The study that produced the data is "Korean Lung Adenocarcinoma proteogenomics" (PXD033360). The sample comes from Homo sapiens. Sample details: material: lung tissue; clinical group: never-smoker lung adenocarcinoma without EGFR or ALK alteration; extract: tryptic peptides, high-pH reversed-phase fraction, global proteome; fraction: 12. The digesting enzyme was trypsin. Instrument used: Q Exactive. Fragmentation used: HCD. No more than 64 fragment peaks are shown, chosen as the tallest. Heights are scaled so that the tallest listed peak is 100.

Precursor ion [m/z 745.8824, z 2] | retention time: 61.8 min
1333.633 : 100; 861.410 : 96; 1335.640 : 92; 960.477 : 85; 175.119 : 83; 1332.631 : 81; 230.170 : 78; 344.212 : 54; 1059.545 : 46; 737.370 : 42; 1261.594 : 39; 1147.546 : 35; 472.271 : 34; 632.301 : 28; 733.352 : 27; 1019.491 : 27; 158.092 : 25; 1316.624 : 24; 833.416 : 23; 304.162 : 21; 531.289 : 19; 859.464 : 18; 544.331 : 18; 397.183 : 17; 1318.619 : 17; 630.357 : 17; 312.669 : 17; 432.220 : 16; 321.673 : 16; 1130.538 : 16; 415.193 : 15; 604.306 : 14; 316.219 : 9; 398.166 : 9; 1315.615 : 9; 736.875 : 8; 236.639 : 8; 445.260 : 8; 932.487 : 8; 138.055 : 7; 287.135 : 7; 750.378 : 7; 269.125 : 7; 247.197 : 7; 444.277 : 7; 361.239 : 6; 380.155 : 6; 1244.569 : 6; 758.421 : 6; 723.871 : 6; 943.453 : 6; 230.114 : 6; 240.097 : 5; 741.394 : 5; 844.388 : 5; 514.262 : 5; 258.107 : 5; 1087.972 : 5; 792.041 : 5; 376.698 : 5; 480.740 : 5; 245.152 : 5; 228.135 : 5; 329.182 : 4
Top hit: [TMT6plex]-NQC[Carbamidomethyl]TQVVQER 99%
Mods: a TMT 6/10/11-plex tag on the N-terminus and carbamidomethylation on C3
Molecular formula: C57[13C]4H104N19[15N]O21S
Mass error: -0.5 ppm
Explained intensity: 63%
Backbone bonds with an ion: 9 of 9
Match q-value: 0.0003
Observed mass: 1489.750 Da
Order not fixed by the main ion series: none
Peak annotations: 175.119 y_1, 304.162 y_2, 432.220 y_3, 531.289 y_4, 630.357 y_5, 758.421 y_6, 859.464 y_7, 1019.491 y_8, 1147.546 y_9, 344.212 b_1, 472.271 b_2, 632.301 b_3, 733.352 b_4, 861.410 b_5, 960.477 b_6, 1059.545 b_7, 158.092 y_1-NH3, 287.135 y_2-NH3, 415.193 y_3-NH3, 514.262 y_4-NH3, 741.394 y_6-NH3, 1130.538 y_9-NH3, 844.388 b_5-NH3, 943.453 b_6-NH3, 316.219 a_1, 444.277 a_2, 604.306 a_3, 833.416 a_5, 932.487 a_6, 736.875 precursor-H2O++, 737.370 precursor-NH3++, 228.135 int QV, 230.114 int TQ, 240.097 int QE-H2O, 258.107 int QE, 329.182 int TQV, 230.170 cleaved tag